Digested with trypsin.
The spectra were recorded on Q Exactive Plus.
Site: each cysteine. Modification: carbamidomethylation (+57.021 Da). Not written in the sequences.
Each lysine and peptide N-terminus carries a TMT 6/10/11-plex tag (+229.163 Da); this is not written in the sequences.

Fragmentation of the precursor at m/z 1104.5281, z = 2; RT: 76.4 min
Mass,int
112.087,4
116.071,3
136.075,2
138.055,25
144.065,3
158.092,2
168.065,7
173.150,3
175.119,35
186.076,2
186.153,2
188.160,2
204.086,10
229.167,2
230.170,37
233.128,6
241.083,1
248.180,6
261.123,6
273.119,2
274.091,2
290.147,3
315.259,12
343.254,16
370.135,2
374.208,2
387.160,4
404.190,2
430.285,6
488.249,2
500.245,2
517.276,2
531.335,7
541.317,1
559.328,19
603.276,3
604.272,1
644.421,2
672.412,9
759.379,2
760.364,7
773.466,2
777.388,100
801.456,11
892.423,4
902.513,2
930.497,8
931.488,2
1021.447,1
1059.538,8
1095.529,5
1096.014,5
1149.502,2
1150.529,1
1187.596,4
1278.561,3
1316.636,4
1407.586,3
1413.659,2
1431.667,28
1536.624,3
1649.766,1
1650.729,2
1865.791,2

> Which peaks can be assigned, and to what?
y1 (175.119); y2 (290.147); y3 (404.190); y4 (517.276); y6 (777.388); y7 (892.423); y8 (1021.447); y9 (1149.502); y10 (1278.561); y11 (1407.586); y12 (1536.624); y15 (1865.791); b1 (343.254); b2 (430.285); b3 (559.328); b4 (672.412); b5 (801.456); b6 (930.497); b7 (1059.538); b8 (1187.596); b9 (1316.636); b10 (1431.667); y1-NH3 (158.092); y2-NH3 (273.119); y3-NH3 (387.160); y4-NH3 (500.245); y6-H2O (759.379); y6-NH3 (760.364); b3-H2O (541.317); b10-H2O (1413.659); a1 (315.259); a3 (531.335); a4 (644.421); prec-H2O++ (1095.529); prec-NH3++ (1096.014); internal PY-CO (233.128); internal PY (261.123); internal PYL (374.208); internal PYLN (488.249); internal PYLND (603.276); R-NH3 immonium (112.087); Y immonium (136.075); tag ion (230.170)

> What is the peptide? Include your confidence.
ISEIEEEQEDPYLNDR (prob. 0.99)